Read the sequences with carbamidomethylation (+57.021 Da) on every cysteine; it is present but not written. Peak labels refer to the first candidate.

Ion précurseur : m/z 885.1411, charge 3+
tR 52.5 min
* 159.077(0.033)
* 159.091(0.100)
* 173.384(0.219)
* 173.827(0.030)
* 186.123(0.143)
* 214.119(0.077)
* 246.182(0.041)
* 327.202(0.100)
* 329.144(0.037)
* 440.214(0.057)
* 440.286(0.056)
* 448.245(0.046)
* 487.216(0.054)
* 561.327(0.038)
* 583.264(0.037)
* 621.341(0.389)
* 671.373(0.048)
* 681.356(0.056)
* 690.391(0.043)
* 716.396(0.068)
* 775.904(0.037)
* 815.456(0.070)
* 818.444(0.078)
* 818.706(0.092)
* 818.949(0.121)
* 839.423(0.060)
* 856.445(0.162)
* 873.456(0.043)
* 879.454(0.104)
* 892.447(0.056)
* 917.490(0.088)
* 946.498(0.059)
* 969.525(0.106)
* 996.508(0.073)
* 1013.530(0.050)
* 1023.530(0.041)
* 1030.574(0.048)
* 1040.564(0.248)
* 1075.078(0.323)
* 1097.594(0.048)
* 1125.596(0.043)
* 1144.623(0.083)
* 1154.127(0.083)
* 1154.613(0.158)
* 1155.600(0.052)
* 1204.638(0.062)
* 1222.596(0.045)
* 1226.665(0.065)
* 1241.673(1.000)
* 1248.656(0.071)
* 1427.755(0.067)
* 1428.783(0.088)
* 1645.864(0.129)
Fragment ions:
246.182	y2 +VK
448.245	y4 +SD
561.327	y5 +I
917.490	y8 +DIQ
1030.574	y9 +L
1144.623	y10 +N
1241.673	y11 +P
621.341	y11++
1427.755	y13 +SV
214.119	b2 +NV
327.202	b3 +L
440.286	b4 +L
856.445	b8
969.525	b9 +L
1040.564	b10 +A
671.373	y6-H2O
1155.600	y21-NH3++
839.423	b8-NH3
1023.530	b10-NH3
186.123	a2
879.454	precursor-NH3+++
440.214	int(PNLD)
681.356	int(PNLDIQ)
159.091	imm. W
First choice: NVLLSEEALAWSVPNLDIQISDVK (0.99)
Theoretical neutral mass: 2652.4010 Da
Precursor error: +0.2 ppm
Backbone bonds with an ion: 14 of 23
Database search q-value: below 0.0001
Source protein: FeS cluster assembly protein SufD (sufD, A0A0D8FYZ7)
Residues: 313-336
Protein's organism: Ferrimicrobium acidiphilum
Another precursor seems to contribute: TGSTGTPAVVHPVDAGFLMVLDEALR (3+, m/z 885.13): b2 159.077, y6 716.396, y7 815.456, y8 946.498, b13 1204.638, y15 1645.864

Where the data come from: Sample origin: Ferrimicrobium acidiphilum DSM 19497. Experimental condition: strain: DSM 19497; material: cells. Protease used: trypsin. Tandem mass spectra were obtained on Orbitrap Fusion by means of HCD fragmentation.